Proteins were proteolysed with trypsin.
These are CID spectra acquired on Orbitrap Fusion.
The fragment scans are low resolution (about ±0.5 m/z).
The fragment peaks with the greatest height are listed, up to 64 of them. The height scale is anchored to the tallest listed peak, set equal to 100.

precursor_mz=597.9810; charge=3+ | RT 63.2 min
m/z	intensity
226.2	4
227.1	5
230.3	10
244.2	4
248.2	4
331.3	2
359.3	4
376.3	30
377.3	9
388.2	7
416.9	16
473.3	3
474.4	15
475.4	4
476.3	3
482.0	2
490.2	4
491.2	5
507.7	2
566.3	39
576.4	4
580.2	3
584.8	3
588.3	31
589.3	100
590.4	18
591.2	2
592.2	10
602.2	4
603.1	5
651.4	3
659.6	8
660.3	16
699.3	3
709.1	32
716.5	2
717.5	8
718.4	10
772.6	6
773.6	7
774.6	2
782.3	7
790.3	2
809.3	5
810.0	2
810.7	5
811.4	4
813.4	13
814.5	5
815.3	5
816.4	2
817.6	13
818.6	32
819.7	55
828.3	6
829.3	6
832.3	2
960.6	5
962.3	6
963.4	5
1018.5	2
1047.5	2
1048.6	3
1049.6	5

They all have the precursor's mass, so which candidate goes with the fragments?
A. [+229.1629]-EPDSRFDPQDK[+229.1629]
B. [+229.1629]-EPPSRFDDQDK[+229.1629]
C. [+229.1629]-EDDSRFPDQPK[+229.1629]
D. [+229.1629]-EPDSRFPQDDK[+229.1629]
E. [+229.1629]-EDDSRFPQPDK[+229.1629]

E; [+229.1629]-EDDSRFPQPDK[+229.1629].

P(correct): 0.99
Ion assignments:
589.3 → b_3
709.1 → b_10++
588.3 → y_3
376.3 → y_1
590.4 → b_3 isotope
660.3 → y_9++
416.9 → b_5++
474.4 → b_2 or y_2-NH3
813.4 → y_5
592.2 → precursor-H2O+++
377.3 → y_1 isotope
717.5 → y_10++
960.6 → y_6
331.3 → a_1
716.5 → y_4
832.3 → b_5